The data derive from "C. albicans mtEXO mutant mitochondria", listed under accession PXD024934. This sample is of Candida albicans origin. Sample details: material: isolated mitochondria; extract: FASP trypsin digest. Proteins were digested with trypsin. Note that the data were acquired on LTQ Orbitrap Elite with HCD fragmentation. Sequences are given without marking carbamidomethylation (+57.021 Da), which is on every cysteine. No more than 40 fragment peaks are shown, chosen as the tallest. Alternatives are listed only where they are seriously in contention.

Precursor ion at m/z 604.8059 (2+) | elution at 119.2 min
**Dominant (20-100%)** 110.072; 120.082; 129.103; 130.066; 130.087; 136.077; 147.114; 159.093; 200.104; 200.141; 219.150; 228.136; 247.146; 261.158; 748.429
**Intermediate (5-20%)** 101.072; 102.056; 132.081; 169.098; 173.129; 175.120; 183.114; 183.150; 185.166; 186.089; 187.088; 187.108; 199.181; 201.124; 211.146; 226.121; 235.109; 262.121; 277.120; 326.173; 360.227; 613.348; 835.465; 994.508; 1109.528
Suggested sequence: VDDFTHFSLK (prob. 0.60)
Measured neutral mass: 1207.597 Da
Fragment matches: 120.082: imm. F, 129.103: y1-H2O, 147.114: y1, 110.072: imm. H, 130.087: y1-NH3, 187.108: a2, 1109.528: y9, 994.508: y8, 613.348: y5-H2O